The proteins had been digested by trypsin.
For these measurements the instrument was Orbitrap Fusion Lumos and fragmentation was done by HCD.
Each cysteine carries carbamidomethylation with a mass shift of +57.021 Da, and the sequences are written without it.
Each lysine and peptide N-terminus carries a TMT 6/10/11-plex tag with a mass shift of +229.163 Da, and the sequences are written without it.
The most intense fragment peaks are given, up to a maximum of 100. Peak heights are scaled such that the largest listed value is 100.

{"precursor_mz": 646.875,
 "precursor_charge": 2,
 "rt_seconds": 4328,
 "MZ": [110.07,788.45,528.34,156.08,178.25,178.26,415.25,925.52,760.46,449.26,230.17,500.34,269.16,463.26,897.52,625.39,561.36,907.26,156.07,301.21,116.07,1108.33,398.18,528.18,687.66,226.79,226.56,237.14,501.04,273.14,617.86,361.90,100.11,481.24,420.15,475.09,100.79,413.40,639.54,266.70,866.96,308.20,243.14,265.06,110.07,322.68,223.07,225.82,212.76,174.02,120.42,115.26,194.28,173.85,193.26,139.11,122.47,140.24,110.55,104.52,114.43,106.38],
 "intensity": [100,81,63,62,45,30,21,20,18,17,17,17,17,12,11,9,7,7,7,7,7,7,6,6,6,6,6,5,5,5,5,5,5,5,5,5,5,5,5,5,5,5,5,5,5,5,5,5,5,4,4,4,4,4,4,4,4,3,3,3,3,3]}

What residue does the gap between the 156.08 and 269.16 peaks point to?
It works out to 113.08, which fits leucine or isoleucine (L/I) (residue mass 113.08).

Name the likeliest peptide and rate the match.
ANLPYHVIH
Probability: 99%
Next best: none found

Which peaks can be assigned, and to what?
immonium H 110.07, y1 156.08, intact tag 230.17, int. HV 237.14, y2 269.16, b1 301.21, int. PYH 398.18, b2 415.25, b6 2+ 463.26, a3 500.34, b3 528.34, b4 625.39, a5 760.46, b5 788.45, a6 897.52, b6 925.52

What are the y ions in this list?
y1 and y2.

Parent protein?
FAD-dependent pyridine nucleotide-disulphide oxidoreductase (Dhaf_1505, B8FP32), residues 352 to 360.